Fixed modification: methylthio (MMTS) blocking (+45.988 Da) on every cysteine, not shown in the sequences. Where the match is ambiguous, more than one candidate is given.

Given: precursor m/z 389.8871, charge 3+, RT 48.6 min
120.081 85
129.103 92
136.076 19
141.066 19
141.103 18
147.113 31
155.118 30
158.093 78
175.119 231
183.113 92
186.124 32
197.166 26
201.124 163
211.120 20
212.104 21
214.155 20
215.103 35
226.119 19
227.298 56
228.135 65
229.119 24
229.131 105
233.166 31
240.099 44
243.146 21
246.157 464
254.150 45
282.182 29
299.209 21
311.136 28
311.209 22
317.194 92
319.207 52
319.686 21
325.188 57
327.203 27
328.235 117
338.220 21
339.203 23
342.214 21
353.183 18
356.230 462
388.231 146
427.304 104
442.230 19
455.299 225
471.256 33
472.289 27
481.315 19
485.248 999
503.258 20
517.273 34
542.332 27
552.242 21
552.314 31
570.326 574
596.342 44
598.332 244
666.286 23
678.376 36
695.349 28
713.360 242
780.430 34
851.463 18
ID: KGGLVDID(-18.01)AAAR, probable
Modifications: dehydration on D8 | Error: -1.1 ppm | Precursor neutral mass: 1166.639 Da
Matched peaks:
- y1, 175.12
- y2, 246.16
- y3, 317.19
- y4, 388.23
- y5, 485.25
- y6, 598.33
- y7, 713.36
- b2, 186.12
- b3, 243.15
- b4, 356.23
- b5, 455.30
- b6, 570.33
- b8, 780.43
- b9, 851.46
- y1-17, 158.09
- y2-17, 229.13
- y7-18, 695.35
- b3-17, 226.12
- b4-18, 338.22
- b4-17, 339.20
- b6-18, 552.31
- a4, 328.24
- a5, 427.30
- a6, 542.33
- internal DI-28, 201.12
- internal VD, 215.10
- internal GGL, 228.14
- internal DI, 229.12
- internal D(-18.01)AA, 240.10
- internal D(-18.01)AAA, 311.14
- internal GGLV, 327.20
- internal ID(-18.01)AA, 353.18

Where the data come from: Species of origin: Arabidopsis thaliana. Experimental condition: strain: Col-0; material: seedlings, 7-day-old; extract: streptavidin pull-down of biotinylated proteins, on-bead trypsin digest. Proteolytic enzyme: trypsin. Mass spectrometer Orbitrap Exploris 480, fragmentation HCD.